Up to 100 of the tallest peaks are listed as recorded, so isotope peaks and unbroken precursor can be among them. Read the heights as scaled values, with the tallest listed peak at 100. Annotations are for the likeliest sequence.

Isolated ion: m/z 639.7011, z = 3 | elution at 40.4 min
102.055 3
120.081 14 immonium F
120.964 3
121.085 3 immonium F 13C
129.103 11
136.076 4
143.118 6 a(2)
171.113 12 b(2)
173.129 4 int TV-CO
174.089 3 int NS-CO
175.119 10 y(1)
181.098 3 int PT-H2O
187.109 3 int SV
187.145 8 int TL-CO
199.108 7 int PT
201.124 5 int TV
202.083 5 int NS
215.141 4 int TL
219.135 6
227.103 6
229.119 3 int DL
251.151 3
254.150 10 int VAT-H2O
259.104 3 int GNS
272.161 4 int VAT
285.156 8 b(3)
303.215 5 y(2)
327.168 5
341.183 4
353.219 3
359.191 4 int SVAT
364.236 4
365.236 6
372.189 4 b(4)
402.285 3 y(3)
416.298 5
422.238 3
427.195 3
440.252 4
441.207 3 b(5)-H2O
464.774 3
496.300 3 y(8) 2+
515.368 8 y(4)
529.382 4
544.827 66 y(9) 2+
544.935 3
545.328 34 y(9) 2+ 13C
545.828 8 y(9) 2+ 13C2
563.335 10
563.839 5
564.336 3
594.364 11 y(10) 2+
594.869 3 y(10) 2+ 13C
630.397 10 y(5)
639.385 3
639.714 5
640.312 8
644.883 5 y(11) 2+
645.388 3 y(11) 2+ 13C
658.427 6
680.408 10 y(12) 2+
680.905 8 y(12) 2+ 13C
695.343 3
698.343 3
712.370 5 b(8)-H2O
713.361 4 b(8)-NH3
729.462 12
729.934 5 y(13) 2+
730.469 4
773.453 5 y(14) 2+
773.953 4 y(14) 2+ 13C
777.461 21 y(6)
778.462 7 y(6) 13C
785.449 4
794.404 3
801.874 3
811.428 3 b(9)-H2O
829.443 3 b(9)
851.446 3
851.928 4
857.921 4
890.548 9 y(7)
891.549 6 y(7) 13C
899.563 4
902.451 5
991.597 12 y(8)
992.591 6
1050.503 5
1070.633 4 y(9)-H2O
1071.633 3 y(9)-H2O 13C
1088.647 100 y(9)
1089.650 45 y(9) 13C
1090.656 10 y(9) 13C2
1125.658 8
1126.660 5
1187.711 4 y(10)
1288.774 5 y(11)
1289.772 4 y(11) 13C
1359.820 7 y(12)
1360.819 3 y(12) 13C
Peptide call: LGNSSVATVPTLFDLVKR (prob. 0.99)
Chemical formula: C86H145N23O26
Calculated mass: 1916.0731 Da
Mass error: +4.4 ppm
Backbone bonds with an ion: 16 of 17
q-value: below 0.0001
Protein match: Beta-ketoacyl-acyl-carrier-protein synthase III (Celly_2083, F0REC9)
Protein positions: 303-320
Neutral mass: 1916.081 Da

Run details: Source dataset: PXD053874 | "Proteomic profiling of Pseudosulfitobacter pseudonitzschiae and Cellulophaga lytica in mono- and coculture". Species listed for the study: Cellulophaga lytica and Pseudosulfitobacter pseudonitzschiae. Sample conditions: material: cells from agar colonies; medium: RMAR agar (1.2% agar). Digestion enzyme: trypsin. The instrument was Orbitrap Exploris 480, and the fragmentation method was HCD.